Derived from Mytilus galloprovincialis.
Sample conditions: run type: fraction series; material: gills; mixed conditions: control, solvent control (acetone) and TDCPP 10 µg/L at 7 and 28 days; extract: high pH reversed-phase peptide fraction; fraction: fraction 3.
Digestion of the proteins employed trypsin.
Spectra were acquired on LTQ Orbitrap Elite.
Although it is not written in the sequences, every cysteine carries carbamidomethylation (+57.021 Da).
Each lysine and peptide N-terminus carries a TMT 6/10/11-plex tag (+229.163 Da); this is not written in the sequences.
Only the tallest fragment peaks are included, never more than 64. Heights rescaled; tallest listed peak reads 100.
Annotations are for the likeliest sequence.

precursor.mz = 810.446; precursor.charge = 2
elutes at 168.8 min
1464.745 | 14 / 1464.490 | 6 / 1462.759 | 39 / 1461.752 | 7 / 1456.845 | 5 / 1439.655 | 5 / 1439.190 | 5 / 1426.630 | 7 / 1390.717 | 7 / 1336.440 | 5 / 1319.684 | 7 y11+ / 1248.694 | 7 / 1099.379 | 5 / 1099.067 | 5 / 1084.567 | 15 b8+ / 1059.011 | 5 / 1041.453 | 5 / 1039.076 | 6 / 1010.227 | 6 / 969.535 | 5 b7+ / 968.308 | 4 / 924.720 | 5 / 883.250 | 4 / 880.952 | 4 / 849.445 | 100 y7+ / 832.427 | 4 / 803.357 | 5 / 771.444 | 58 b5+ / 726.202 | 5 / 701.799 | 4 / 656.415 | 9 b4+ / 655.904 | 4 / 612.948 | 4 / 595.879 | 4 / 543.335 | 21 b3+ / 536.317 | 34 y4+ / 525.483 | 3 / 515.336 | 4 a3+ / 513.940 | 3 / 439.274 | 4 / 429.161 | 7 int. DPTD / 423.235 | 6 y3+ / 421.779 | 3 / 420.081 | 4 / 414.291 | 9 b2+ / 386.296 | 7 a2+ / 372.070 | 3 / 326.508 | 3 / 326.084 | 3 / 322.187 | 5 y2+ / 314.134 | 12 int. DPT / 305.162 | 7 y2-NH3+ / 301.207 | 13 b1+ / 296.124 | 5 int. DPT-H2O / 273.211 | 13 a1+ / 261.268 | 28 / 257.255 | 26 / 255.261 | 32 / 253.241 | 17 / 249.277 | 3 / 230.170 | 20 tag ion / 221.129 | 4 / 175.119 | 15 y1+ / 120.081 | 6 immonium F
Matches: {"AIELDPTDITFR": 0.99}
Molecular formula: C70[13C]4H119N16[15N]O23
Share of listed intensity explained: 54%
Protein match: Stress-induced-phosphoprotein 1 (MGAL_10B006565, A0A8B6HJH3)
Protein positions: 268-279
Species: Mytilus galloprovincialis
Measured neutral mass: 1618.877 Da
Stretches of unproven order: P6-T7